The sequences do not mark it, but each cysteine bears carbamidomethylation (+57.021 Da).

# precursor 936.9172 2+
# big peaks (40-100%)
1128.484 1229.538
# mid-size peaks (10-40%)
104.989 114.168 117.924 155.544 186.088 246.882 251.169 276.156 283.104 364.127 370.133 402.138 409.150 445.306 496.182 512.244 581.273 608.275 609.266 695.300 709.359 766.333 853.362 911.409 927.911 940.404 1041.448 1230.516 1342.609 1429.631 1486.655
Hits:
* QGNSGSITSTSSASSNMEK (very strong)
Bond coverage: 13 of 18 | Precursor neutral mass: 1871.820 Da
Ion assignments:
1229.538,y12
1128.484,y11
940.404,y9
927.911,prec-H2O^2
695.300,y6
186.088,b2
1041.448,y10
1342.609,y13
853.362,y8
766.333,y7
283.104,b3-NH3
608.275,y5
1486.655,y15
370.133,b4-NH3
276.156,y2
1429.631,y14

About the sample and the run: The protease used was trypsin. For these measurements the instrument was Q Exactive HF and fragmentation was done by HCD.